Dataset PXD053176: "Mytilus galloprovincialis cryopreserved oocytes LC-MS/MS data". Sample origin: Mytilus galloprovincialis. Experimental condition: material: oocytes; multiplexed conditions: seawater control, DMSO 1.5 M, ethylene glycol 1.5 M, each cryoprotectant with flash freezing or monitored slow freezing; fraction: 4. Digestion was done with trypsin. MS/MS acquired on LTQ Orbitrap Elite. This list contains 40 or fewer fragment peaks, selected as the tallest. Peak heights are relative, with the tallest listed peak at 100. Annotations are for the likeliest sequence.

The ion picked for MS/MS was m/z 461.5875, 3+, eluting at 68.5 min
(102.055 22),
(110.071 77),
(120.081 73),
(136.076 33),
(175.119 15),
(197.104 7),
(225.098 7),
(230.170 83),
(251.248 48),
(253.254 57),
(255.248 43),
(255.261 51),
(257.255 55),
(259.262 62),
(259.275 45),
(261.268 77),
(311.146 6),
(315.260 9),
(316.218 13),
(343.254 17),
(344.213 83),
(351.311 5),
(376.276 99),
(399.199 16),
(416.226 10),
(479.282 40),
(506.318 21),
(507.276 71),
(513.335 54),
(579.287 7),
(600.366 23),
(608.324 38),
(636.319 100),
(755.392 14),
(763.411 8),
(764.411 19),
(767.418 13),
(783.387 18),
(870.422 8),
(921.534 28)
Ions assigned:
ion	m/z
y1 +K(+229.16)	376.276
y2 +H	513.335
y3 +S	600.366
b1 +(+229.16)-N	344.213
b2 +Y	507.276
b3 +E	636.319
b4 +F	783.387
b5 +S	870.422
a1	316.218
a2	479.282
a3	608.324
a4	755.392
internal SH-CO	197.104
internal SH	225.098
E immonium	102.055
H immonium	110.071
F immonium	120.081
Y immonium	136.076
intact tag	230.170
Peptide candidates:
#1 (+229.16)-NYEFSHK(+229.16) | confident, 99%
PTMs: a TMT 6/10/11-plex tag on the N-terminus and a TMT 6/10/11-plex tag on K7; Theoretical neutral mass: 1381.7396 Da; Source protein: Golgi apparatus protein 1 (MGAL_10B091160, A0A8B6HJY5); Residues: 755-761; Protein's organism: Mytilus galloprovincialis; Precursor neutral mass: 1381.741 Da; Residues whose order the peaks leave open: none